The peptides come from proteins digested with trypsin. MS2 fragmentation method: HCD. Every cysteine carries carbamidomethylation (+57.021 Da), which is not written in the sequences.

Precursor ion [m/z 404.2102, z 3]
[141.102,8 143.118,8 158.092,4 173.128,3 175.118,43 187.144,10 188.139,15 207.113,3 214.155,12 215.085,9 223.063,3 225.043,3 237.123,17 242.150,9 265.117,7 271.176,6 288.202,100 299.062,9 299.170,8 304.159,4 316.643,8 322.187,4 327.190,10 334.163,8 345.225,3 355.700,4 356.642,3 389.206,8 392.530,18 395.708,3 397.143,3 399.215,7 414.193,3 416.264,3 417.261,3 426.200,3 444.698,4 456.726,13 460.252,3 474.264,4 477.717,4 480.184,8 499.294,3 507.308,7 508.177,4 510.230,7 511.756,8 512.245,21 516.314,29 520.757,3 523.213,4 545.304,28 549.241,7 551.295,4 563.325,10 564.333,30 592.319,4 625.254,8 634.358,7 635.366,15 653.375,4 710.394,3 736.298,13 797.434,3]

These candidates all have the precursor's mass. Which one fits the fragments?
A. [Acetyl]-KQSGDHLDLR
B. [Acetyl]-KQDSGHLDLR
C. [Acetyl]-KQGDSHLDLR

Selected: B, [Acetyl]-KQDSGHLDLR.

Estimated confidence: 95%
Peak assignments:
143.118	a1
158.092	y1-NH3
175.118	y1
271.176	a2
288.202	y2
299.170	b2
327.190	y5(2+)
355.700	y6(2+)
397.143	int. DSGH
399.215	y7(2+)
414.193	b3
456.726	y8(2+)
499.294	y4-NH3
511.756	y9-H2O(2+)
512.245	y9-NH3(2+)
516.314	y4
520.757	y9(2+)
635.366	y5-H2O
653.375	y5
710.394	y6
797.434	y7